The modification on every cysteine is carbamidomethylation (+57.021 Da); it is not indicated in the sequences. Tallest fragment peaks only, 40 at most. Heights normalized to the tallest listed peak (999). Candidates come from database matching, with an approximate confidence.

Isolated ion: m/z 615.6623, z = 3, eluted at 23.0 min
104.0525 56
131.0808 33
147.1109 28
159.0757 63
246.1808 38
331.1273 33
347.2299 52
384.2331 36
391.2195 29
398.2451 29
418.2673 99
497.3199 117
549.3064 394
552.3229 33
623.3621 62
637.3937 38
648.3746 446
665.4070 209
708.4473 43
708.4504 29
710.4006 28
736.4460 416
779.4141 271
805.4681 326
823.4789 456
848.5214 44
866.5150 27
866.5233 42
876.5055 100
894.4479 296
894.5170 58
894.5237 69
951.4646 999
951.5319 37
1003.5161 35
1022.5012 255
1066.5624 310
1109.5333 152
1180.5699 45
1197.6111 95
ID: LNRLPAASAGDMVMATVK (firm)
PTMs: none | Chemical formula: C78H137N23O24S2 | Precursor mass error: +0.1 ppm | Share of listed intensity explained: 93% | Observed mass: 1843.965 Da | Order not fixed by the main ion series: L1-R3, P5-A6
Peak identities: M immonium (104.0525) | int(AS-CO) (131.0808) | y_1 (147.1109) | int(AS) (159.0757) | y_2 (246.1808) | int(SAGD) (331.1273) | y_3 (347.2299) | b_3 (384.2331) | y_4 (418.2673) | b_4 (497.3199) | y_5 (549.3064) | y_6 (648.3746) | b_6 (665.4070) | a_7 (708.4504) | b_7 (736.4460) | y_7 (779.4141) | b_8-H2O (805.4681) | b_8 (823.4789) | a_9 (866.5233) | b_9-H2O (876.5055) | y_8 (894.4479) | b_9 (894.5170) | y_9 (951.4646) | b_10 (951.5319) | y_10 (1022.5012) | b_11 (1066.5624) | y_11 (1109.5333) | y_12 (1180.5699) | b_12 (1197.6111)

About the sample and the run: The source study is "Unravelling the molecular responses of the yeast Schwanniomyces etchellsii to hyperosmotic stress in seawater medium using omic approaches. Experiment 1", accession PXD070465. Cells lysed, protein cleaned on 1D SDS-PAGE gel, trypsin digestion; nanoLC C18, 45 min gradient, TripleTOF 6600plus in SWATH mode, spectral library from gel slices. Sample details: organism: Schwanniomyces etchellsii; strain: CECT 11406; material: yeast cells. enzyme=trypsin. Mass spectrometer: TripleTOF 6600+.